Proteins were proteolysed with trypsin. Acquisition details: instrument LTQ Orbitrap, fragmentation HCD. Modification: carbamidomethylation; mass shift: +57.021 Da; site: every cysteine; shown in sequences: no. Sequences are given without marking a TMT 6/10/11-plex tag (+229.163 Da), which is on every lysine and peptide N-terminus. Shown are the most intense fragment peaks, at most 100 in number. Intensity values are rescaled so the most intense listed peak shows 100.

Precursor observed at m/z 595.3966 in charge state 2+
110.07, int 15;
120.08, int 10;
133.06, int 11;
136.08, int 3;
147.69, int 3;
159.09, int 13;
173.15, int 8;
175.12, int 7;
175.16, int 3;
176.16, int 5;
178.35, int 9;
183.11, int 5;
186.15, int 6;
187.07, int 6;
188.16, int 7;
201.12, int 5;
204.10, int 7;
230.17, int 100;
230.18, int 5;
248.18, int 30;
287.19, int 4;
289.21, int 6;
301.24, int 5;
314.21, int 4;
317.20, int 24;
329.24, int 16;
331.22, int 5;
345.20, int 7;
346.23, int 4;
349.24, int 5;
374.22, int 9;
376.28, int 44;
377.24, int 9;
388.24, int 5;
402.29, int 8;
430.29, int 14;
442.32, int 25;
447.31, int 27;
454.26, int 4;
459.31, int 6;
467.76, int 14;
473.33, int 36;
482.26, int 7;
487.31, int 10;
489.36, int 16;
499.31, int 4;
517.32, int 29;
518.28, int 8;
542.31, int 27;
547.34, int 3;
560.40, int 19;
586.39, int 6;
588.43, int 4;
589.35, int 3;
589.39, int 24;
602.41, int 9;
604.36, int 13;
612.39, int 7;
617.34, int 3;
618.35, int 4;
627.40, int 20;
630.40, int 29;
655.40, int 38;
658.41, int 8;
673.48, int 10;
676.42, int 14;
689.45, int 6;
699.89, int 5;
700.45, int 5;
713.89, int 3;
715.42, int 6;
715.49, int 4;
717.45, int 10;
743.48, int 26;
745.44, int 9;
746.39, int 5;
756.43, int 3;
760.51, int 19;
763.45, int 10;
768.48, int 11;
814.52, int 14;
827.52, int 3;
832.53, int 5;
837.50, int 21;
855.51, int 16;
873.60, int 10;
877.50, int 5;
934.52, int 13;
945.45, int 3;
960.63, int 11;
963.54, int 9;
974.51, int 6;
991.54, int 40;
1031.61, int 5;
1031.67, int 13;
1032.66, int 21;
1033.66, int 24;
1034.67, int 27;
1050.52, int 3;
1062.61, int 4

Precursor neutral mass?
It is 1188.779 Da, since (m/z − 1.00728) × 2 gives that value.

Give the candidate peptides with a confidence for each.
#1 SLSLLAK (prob. 85%)
#2 SLSILAK (prob. 10%)

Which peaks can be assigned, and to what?
230.17: whole tag | 289.21: a1 | 314.21: internal-LSL | 317.20: b1 | 376.28: y1 | 402.29: a2 | 430.29: b2 | 447.31: y2 | 499.31: b3-H2O | 517.32: b3 | 560.40: y3 | 586.39: precursor-H2O++ | 602.41: a4 | 612.39: b4-H2O | 630.40: b4 | 673.48: y4 | 715.49: a5 | 743.48: b5 | 760.51: y5 | 814.52: b6 | 873.60: y6

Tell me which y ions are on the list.
y1, y2, y3, y4, y5 and y6.

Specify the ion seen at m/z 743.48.
At m/z 743.48: b5, corresponding to the first 5 residues (SLSLL), charge 1+.

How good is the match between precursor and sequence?
The calculated m/z equals 595.3997; accordingly, the error equals -5.1 ppm.

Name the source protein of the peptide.
Protein diaphanous homolog 3 (DIAPH3, Q9NSV4, Homo sapiens), residues 269 to 275; number of other genes with the same peptide: 3.